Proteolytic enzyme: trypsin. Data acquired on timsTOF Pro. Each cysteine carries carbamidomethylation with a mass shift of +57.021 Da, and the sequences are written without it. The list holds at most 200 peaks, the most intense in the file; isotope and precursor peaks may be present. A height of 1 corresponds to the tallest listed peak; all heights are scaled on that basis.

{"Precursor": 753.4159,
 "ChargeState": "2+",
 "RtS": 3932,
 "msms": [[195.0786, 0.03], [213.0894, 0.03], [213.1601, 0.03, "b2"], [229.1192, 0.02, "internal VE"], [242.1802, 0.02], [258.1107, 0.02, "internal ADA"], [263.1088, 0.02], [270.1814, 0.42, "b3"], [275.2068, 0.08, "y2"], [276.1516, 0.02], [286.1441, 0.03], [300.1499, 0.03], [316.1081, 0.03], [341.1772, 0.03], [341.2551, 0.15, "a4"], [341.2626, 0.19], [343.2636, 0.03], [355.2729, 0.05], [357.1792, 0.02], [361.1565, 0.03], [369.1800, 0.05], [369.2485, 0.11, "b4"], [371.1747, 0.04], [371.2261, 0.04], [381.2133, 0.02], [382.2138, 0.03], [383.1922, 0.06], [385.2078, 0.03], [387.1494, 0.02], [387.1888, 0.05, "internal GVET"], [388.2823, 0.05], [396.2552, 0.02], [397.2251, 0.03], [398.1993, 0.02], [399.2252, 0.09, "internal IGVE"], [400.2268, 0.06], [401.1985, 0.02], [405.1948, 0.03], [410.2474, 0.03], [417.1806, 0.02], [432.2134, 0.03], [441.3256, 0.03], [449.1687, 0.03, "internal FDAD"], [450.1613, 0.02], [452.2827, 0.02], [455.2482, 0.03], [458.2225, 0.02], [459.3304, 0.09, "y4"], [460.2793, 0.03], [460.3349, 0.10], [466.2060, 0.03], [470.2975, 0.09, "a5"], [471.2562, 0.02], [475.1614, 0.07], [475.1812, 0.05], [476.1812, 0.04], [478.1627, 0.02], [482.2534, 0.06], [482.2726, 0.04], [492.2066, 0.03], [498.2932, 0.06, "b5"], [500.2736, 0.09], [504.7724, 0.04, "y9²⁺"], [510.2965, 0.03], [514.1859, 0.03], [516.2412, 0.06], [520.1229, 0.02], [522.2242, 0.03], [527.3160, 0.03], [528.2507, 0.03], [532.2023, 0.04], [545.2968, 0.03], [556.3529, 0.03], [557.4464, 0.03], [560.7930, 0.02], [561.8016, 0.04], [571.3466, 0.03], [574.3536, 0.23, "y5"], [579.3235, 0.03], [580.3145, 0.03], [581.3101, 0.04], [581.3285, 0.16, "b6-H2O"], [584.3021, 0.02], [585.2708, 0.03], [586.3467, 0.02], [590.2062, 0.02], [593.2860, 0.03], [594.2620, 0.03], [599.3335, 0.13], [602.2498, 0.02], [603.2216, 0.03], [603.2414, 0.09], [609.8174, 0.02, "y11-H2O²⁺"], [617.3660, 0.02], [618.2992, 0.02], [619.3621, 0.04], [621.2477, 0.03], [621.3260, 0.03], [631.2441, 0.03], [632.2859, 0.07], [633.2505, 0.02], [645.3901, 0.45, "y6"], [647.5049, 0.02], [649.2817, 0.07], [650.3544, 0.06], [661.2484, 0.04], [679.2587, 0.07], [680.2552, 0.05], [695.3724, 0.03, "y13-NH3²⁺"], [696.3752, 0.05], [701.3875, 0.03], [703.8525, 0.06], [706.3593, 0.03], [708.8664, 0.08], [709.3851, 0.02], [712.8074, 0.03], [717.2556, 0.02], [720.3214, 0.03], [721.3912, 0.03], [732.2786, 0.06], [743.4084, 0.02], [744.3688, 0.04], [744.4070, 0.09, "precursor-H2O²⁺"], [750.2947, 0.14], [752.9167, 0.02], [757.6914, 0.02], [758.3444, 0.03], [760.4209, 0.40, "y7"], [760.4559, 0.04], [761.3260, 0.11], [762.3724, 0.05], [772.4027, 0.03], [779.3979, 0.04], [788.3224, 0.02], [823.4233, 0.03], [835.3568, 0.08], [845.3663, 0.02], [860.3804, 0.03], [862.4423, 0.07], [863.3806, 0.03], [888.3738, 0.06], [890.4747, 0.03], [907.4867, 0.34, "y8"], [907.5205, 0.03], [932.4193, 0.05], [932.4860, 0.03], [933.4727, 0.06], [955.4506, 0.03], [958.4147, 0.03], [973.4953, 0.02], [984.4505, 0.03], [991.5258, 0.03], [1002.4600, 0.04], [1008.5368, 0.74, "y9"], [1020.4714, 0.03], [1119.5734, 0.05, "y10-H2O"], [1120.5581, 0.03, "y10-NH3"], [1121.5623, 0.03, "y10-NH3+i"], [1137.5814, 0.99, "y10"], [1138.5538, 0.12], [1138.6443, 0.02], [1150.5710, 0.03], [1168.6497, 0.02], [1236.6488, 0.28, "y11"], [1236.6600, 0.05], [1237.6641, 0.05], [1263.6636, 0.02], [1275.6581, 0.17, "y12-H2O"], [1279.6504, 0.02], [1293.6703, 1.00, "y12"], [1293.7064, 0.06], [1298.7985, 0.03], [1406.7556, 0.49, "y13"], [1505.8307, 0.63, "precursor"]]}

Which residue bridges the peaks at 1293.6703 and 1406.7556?
A gap of 113.0853 fits leucine or isoleucine (L/I), residue mass 113.0841.

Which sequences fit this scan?
VIGVETFDADALKK 99%

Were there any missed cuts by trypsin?
Number missed: 1, directly after K13.

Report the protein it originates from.
Threonine dehydratase, mitochondrial (SPBC1677.03c, O94634), residues 293 to 306.

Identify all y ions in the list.
y2, y4, y5, y6, y7, y8, y9, y10, y11, y12 and y13.

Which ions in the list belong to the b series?
b2, b3, b4 and b5.